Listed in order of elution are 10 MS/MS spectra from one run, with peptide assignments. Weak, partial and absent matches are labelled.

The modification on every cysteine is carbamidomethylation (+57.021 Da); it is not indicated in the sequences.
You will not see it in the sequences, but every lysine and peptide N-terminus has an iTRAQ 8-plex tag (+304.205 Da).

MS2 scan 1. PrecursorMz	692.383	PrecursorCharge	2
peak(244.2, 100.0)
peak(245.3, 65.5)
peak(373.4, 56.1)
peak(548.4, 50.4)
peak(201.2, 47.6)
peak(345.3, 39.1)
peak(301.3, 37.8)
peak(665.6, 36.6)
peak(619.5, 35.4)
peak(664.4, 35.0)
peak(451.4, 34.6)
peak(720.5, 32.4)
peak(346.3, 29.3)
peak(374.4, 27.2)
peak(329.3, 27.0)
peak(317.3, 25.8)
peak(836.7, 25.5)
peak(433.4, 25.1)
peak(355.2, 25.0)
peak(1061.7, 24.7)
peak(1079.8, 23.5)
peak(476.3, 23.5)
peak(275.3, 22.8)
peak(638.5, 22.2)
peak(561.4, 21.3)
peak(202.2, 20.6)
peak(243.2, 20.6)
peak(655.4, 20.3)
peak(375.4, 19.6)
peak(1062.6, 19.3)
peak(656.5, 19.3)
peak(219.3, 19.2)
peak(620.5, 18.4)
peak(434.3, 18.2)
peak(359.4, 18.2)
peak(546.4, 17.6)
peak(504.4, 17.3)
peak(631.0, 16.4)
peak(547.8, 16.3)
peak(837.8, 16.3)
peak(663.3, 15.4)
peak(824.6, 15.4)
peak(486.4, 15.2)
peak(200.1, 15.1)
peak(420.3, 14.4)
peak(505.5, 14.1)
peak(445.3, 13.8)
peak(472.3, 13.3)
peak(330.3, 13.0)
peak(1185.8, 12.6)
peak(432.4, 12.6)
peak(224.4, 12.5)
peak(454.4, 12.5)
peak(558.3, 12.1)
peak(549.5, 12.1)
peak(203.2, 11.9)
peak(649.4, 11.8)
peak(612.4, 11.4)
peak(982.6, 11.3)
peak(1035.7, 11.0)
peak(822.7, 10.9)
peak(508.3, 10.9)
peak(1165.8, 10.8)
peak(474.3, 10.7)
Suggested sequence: QACGDPK
Assignment confidence: 0.70
Alternative assignments: none found
Matched peaks:
* 451.4 = y1
* 548.4 = y2
* 720.5 = y4
* 433.4 = b1
* 504.4 = b2
* 664.4 = b3
* 486.4 = b2-H2O
* 476.3 = a2 or y6(2+)
* 549.5 = y2 isotope

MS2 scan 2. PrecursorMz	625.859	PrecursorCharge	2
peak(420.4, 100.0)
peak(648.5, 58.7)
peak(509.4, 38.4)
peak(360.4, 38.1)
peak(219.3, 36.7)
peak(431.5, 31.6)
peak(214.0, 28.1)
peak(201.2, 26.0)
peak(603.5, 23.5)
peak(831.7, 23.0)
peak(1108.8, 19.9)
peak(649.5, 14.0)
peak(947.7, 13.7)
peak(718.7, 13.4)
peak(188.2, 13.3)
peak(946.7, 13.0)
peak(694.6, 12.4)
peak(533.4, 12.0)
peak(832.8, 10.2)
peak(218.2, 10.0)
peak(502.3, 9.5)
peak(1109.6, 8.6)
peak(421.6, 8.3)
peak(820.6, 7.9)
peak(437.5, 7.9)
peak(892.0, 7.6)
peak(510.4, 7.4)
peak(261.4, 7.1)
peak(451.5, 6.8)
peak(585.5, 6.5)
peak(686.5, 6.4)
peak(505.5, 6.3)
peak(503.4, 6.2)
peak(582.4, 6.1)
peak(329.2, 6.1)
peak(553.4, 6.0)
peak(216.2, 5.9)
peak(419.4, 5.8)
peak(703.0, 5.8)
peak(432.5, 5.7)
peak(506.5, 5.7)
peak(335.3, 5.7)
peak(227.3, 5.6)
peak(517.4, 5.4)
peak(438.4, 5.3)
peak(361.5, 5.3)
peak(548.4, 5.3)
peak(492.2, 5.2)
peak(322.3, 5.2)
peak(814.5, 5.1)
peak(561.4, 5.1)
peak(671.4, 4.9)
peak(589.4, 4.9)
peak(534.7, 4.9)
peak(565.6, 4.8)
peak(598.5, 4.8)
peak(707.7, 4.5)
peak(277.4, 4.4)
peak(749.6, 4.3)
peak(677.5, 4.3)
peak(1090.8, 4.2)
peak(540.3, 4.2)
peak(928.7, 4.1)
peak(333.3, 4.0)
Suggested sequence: DLVVTPM[Oxidation]R
Assignment confidence: 0.25
Alternative assignments: IREQSSAR (prob. 0.10)
The fragments do not clearly separate these candidates.
Matched peaks (first sequence):
* 322.3 = y2
* 419.4 = y3
* 718.7 = y6
* 831.7 = y7
* 420.4 = b1
* 533.4 = b2
* 502.3 = y4-H2O
* 505.5 = a2
* 421.6 = b1 isotope

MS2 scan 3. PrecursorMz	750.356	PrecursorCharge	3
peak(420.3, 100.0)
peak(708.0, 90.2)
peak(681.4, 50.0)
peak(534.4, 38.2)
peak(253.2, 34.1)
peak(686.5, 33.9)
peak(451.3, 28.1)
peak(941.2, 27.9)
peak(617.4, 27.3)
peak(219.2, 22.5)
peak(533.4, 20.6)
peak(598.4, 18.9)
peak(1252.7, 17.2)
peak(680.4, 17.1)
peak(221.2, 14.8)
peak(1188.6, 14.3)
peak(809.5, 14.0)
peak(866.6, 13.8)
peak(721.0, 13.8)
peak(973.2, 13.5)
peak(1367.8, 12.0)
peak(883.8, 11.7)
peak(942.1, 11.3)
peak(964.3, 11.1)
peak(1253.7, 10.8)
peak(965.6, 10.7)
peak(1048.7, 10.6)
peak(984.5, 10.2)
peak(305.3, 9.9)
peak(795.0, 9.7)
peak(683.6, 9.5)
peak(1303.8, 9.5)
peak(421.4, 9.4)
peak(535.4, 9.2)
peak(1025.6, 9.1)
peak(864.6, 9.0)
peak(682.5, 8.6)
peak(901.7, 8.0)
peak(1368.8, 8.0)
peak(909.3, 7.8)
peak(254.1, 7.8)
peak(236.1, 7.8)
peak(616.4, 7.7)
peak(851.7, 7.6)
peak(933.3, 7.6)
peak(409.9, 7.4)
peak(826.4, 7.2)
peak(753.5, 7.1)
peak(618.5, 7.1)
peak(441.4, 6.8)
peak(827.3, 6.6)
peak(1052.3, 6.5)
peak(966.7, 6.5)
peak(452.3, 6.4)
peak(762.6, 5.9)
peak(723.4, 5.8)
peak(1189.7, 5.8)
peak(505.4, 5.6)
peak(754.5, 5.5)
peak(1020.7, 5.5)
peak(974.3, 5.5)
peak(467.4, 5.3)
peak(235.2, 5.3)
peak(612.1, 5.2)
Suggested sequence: not identified

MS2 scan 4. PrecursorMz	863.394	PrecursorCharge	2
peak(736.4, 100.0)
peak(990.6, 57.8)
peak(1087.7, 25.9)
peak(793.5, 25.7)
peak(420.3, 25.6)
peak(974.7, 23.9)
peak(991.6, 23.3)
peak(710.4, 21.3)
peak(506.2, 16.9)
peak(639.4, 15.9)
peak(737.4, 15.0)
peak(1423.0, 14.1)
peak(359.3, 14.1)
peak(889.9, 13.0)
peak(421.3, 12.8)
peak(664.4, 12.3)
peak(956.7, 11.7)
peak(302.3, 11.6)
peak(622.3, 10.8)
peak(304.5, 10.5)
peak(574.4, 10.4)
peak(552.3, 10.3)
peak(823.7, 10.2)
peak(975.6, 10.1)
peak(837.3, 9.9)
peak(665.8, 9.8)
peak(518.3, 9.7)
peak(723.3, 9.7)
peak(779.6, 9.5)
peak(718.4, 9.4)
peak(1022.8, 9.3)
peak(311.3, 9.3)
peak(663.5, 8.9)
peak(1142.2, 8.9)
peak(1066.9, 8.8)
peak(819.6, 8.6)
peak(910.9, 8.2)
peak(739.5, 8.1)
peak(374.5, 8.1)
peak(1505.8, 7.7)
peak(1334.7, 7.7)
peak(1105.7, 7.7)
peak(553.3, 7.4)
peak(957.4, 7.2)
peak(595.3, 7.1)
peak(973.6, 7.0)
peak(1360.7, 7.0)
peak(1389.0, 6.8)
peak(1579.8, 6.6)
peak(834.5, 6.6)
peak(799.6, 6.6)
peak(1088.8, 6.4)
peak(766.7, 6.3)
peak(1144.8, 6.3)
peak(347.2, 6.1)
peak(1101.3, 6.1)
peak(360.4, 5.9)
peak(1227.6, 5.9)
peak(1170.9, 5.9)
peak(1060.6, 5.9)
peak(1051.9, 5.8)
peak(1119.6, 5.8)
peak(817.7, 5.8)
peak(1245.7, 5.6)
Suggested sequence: none found

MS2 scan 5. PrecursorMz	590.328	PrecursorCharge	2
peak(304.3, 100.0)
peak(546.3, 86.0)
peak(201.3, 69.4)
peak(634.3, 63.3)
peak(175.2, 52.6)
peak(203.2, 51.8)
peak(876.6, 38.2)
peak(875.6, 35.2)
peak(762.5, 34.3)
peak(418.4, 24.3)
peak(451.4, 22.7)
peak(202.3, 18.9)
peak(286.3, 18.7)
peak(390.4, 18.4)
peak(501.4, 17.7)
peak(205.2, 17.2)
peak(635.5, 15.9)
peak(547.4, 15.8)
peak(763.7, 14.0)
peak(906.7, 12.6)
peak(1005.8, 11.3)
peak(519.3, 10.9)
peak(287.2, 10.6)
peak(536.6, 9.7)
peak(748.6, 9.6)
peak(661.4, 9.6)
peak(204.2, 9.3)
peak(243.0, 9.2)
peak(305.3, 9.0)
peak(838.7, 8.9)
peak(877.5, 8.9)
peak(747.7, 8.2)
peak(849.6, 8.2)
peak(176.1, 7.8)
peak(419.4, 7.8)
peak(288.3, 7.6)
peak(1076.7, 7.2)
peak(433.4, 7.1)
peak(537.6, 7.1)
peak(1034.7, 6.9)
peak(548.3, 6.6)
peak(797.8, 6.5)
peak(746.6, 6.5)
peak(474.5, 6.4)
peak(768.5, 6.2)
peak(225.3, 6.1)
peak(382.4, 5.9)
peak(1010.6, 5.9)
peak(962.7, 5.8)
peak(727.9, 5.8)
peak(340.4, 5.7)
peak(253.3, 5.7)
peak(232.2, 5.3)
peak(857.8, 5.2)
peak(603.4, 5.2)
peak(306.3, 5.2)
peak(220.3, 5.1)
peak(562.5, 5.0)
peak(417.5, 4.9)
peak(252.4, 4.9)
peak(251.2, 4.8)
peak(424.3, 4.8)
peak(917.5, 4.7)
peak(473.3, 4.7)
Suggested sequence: ISEEIER
Assignment confidence: 0.45
Alternative assignments: LSEEIER (prob. 0.05); ISEELER (prob. 0.05)
Leucine and isoleucine cannot be told apart here.
Matched peaks (first sequence):
* 175.2 = y1
* 304.3 = y2
* 417.5 = y3
* 546.3 = y4
* 762.5 = y6
* 418.4 = b1
* 634.3 = b3
* 876.6 = b5
* 1005.8 = b6
* 286.3 = y2-H2O
* 390.4 = a1
* 419.4 = b1 isotope
* 547.4 = y4 isotope
* 635.5 = b3 isotope
* 877.5 = b5 isotope

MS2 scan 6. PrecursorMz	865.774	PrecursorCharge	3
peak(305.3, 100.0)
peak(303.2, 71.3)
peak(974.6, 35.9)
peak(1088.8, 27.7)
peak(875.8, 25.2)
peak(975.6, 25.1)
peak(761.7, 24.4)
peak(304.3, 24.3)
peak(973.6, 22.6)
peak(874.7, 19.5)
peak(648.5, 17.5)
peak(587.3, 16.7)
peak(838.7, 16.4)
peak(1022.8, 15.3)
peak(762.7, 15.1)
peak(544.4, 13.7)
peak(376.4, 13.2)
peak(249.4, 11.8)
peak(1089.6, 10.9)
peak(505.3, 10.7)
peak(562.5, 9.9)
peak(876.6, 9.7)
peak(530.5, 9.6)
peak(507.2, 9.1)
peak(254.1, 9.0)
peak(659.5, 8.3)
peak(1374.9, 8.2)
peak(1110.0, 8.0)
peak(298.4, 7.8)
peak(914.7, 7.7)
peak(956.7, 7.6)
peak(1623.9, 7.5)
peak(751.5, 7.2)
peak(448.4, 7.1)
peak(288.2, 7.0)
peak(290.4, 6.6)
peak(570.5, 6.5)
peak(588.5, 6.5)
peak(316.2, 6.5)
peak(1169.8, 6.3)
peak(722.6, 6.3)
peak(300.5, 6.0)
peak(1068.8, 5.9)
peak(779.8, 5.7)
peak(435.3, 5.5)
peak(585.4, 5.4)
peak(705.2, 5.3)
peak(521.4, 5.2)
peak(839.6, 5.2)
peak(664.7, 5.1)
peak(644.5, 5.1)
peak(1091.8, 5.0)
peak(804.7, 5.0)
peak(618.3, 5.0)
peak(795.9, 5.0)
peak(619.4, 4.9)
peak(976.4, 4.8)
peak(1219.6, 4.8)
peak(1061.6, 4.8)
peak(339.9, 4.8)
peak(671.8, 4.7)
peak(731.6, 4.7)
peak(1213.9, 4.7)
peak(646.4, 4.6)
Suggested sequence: no reliable match

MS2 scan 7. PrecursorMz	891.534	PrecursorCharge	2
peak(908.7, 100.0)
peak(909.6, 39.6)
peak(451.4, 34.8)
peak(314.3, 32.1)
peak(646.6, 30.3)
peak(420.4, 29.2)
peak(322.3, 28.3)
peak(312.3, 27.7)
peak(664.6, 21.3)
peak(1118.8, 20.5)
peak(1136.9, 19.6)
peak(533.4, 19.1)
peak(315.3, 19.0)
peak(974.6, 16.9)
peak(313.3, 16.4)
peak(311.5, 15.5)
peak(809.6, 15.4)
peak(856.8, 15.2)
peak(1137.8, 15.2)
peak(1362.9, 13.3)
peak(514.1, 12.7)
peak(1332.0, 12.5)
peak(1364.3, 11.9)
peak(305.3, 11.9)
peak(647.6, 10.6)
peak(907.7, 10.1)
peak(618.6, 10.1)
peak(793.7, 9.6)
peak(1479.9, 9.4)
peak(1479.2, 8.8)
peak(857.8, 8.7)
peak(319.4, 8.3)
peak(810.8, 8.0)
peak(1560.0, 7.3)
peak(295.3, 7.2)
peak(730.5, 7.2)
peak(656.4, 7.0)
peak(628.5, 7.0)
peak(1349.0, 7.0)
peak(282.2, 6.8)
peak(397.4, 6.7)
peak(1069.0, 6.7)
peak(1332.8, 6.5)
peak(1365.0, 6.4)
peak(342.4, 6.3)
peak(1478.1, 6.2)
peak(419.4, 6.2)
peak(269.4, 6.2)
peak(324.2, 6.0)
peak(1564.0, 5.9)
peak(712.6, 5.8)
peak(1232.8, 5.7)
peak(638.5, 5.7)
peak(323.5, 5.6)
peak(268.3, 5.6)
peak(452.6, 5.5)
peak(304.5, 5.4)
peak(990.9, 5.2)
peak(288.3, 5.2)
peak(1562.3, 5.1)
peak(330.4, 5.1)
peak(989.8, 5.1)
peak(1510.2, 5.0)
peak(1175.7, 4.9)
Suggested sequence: DLLFDPLGGVK
Assignment confidence: 0.99
Alternative assignments: none found
Share of listed intensity explained: 48%
Matched peaks:
* 451.4 = y1
* 664.6 = y4
* 989.8 = y7
* 1136.9 = y8
* 1362.9 = y10
* 420.4 = b1
* 533.4 = b2
* 646.6 = b3
* 793.7 = b4
* 908.7 = b5
* 1118.8 = b7
* 1175.7 = b8
* 1332.0 = b10
* 628.5 = b3-H2O
* 618.6 = a3
* 452.6 = y1 isotope
* 909.6 = b5 isotope
* 1137.8 = y8 isotope
* 1332.8 = b10 isotope

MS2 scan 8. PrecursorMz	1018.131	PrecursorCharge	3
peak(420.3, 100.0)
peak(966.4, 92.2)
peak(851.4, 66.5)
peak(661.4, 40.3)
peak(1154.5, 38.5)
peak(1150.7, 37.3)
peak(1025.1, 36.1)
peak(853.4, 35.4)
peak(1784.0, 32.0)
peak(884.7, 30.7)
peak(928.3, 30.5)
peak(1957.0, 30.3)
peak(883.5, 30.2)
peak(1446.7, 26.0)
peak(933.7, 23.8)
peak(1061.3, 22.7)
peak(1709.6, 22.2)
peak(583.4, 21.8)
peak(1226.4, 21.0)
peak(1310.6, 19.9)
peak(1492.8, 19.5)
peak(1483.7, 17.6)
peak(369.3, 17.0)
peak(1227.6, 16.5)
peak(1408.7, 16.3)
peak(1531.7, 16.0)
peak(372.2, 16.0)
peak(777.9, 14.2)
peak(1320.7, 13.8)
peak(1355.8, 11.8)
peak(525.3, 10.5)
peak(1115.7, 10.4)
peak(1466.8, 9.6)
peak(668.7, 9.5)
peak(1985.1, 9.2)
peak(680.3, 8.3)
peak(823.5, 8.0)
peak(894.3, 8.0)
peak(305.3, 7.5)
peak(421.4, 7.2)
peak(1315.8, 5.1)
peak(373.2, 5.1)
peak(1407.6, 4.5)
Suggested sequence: no confident match

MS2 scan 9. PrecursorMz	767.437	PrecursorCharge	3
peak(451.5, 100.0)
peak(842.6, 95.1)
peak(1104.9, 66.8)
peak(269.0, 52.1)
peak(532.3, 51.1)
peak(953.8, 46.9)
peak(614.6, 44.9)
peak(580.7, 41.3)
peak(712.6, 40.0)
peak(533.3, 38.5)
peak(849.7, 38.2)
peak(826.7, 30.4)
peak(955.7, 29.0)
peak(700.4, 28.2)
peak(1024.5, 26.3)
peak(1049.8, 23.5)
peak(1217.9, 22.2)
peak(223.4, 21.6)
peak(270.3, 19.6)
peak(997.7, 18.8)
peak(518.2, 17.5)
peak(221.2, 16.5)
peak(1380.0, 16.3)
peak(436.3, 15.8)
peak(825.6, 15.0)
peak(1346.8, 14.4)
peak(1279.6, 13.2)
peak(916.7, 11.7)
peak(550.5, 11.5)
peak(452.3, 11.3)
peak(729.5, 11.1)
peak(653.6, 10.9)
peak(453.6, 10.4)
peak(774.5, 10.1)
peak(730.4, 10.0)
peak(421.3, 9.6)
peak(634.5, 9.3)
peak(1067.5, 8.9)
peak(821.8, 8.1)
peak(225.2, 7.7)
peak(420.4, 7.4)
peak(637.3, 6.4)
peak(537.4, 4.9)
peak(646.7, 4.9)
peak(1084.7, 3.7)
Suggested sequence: none found

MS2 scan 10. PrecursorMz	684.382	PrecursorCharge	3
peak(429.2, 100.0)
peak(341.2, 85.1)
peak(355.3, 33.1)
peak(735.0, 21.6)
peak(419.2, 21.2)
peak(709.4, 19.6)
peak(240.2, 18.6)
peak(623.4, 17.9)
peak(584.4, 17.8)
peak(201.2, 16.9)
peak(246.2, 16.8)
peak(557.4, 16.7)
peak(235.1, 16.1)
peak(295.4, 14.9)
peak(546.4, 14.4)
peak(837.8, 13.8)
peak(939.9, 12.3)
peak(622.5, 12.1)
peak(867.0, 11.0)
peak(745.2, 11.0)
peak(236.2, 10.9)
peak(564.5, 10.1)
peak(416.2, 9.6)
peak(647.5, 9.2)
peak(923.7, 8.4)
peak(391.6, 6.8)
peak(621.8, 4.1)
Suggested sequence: not identified

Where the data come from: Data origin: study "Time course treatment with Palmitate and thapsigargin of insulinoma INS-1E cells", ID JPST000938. The sample analysed here came from Rattus rattus. Sample conditions: material: INS-1E insulinoma cells; strain: INS-1E. Protease for the digest: trypsin. Instrument: LTQ Orbitrap Velos (fragmentation by CID). Fragment masses are of low resolution, good to about 0.5 m/z.